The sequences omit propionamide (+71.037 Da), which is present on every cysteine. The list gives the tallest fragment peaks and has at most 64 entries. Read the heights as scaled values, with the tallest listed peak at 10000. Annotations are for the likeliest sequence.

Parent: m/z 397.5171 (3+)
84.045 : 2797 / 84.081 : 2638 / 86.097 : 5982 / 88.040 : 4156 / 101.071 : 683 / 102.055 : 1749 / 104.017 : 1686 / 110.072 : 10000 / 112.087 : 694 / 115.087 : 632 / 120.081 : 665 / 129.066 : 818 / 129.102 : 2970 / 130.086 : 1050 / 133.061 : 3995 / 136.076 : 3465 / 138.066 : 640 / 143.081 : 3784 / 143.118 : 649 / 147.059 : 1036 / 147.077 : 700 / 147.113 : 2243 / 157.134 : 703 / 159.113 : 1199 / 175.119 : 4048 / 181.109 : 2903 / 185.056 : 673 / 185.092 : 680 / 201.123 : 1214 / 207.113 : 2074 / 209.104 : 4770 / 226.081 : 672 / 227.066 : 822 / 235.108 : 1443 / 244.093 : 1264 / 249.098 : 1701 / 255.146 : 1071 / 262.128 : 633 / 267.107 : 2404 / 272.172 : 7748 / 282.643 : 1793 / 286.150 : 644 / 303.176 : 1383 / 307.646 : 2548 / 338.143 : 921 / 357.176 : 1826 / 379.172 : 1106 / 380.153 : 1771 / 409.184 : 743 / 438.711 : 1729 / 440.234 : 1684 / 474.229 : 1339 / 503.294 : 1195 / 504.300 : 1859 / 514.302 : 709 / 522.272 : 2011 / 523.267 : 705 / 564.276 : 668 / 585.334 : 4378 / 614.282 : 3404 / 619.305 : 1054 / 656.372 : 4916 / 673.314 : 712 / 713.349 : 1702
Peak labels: 110.072 [imm(H)], 88.040 [a1], 175.119 [y1], 136.076 [imm(Y)], 614.282 [y4], 84.045 [imm(Q-NH3)], 307.646 [y4++], 357.176 [y5++], 438.711 [y6++], 713.349 [y5], 440.234 [y3], 303.176 [y2], 474.229 [y7++], 244.093 [b2], 227.066 [b2-NH3], 112.087 [imm(R-NH3)], 101.071 [imm(Q)], 226.081 [b2-H2O], 286.150 [y2-NH3]
Candidate peptides:
1. DQAYVCHQR	0.99
PTMs: only the fixed ones
Molecular formula: C49H75N17O16S
Monoisotopic mass: 1189.5298 Da
Matched intensity: 35%
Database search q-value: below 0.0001
Species: Bos taurus
Precursor neutral mass: 1189.529 Da

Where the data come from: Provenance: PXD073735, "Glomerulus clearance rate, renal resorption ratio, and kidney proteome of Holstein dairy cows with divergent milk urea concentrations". Sample source (organism): Bos taurus. Sample details: strain: German Holstein; material: kidney cortex and medulla; medium: total mixed ration, 15% crude protein. The proteins were cleaved with trypsin. Mass spectrometer used: Q Exactive HF.